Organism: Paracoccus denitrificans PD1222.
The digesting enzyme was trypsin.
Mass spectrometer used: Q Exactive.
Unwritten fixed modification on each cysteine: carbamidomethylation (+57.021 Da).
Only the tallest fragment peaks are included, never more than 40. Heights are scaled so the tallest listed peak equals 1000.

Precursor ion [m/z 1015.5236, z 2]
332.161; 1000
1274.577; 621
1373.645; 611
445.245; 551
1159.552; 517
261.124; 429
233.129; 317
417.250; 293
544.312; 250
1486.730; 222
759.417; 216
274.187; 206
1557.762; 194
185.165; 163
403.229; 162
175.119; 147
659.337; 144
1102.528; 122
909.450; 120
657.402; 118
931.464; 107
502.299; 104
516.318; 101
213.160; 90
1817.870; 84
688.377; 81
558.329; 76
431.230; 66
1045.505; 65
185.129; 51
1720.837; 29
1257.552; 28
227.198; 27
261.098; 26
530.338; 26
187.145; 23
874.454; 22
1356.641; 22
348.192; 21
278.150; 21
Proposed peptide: LVPYAIVDGGNGDAWVEVR
Chance of being right: 0.99
Formula: C92H140N24O28; Monoisotopic mass: 2029.0269 Da; Mass error: +2.8 ppm; Share of listed intensity explained: 93%; Cleavages seen: 17 of 18; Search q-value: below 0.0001; Protein match: Chaperone protein DnaK (dnaK, A1B4E9); Observed mass: 2029.033 Da
Interpreted peaks:
175.119: y1+
185.129: int. AI
185.165: a2+
213.160: b2+
233.129: int. PY-CO
261.124: int. PY
274.187: y2+
332.161: int. PYA
348.192: int. YAI
403.229: y3+
431.230: int. VPYA
445.245: int. PYAI
502.299: y4+
516.318: a5+
544.312: b5+
657.402: b6+
659.337: int. PYAIVD
688.377: y5+
759.417: y6+
874.454: y7+
909.450: y17++
931.464: y8+
1045.505: y9+
1102.528: y10+
1159.552: y11+
1257.552: y12-NH3+
1274.577: y12+
1373.645: y13+
1486.730: y14+
1557.762: y15+
1720.837: y16+
1817.870: y17+